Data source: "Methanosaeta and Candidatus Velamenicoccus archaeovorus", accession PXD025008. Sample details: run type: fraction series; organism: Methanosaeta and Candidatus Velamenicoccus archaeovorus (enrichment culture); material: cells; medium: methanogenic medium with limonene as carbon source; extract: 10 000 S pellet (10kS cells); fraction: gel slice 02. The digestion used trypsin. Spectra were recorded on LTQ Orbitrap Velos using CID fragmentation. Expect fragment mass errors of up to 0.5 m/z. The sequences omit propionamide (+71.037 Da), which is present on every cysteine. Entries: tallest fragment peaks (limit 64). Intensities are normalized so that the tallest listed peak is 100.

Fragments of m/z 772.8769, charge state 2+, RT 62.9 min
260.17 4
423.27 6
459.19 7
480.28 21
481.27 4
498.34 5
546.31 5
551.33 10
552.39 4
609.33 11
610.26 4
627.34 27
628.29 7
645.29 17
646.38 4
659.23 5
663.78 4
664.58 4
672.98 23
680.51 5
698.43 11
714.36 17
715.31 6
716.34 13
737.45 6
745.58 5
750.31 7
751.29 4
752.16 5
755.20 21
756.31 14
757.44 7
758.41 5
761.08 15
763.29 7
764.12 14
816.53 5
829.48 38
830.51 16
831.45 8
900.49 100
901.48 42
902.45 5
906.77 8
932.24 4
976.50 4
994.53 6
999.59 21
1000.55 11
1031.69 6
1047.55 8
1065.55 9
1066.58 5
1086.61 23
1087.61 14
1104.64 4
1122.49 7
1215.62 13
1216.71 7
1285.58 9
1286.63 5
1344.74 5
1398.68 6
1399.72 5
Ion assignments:
mz,ion
260.17,y2 +LK
423.27,y3 +Y
480.28,y4 +G
551.33,y5 +A
714.36,y6 +Y
829.48,y7 +D
900.49,y8 +A
999.59,y9 +V
1086.61,y10 +S
1215.62,y11 +E
1344.74,y12 +E
672.98,y12^2
459.19,b4
546.31,b5 +S
645.29,b6 +V
716.34,b7 +A
994.53,b9 +DY
1065.55,b10 +A
1122.49,b11 +G
1285.58,b12 +Y
1398.68,b13 +L
627.34,b6-H2O
698.43,b7-H2O
976.50,b9-H2O
1047.55,b10-H2O
1104.64,b11-H2O
764.12,precursor-H2O^2
481.27,y4+i
552.39,y5+i
646.38,b6+i
715.31,y6+i
830.51,y7+i
901.48,y8+i
1000.55,y9+i
1066.58,b10+i
1087.61,y10+i
1216.71,y11+i
1286.63,b12+i
1399.72,b13+i
Candidates:
#1 SLEESVADYAGYLK (0.99)
Modifications: none
Mass error: -0.9 ppm